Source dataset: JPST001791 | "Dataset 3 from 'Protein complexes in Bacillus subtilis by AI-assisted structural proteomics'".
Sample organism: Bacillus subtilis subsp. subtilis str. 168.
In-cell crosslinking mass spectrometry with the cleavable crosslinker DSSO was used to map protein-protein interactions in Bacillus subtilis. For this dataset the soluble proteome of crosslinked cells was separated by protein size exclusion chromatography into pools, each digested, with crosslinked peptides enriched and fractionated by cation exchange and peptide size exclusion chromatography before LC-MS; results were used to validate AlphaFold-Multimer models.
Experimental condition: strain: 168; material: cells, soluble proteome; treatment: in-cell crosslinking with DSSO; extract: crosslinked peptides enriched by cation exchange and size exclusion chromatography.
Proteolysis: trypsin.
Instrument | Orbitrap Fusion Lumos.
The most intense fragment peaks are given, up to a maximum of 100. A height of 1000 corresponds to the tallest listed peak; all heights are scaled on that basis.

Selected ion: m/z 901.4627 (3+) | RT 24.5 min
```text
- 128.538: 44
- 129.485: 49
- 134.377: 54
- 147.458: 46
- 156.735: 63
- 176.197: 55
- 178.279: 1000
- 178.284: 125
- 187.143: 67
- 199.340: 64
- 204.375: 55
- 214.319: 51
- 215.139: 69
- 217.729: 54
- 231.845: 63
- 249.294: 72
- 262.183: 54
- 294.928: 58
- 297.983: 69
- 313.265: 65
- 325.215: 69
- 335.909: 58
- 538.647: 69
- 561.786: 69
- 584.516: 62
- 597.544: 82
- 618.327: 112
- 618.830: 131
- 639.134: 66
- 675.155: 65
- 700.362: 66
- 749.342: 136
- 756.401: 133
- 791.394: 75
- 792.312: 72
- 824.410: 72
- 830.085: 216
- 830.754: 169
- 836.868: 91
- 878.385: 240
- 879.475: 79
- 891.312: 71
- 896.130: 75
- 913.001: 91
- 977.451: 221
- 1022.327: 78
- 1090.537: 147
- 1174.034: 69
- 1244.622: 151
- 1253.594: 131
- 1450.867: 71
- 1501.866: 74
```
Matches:
- LTPAGSRNPAKNELYLVEGDSAGGSAK (60%)
Measured neutral mass: 2701.366 Da
Matched peaks:
a2: 187.14
b2: 215.14
y9: 749.34
y25 3+: 830.09
y10: 878.39
b17 2+: 913.00
y11: 977.45
y12: 1090.54
y25 2+: 1244.62
y13: 1253.59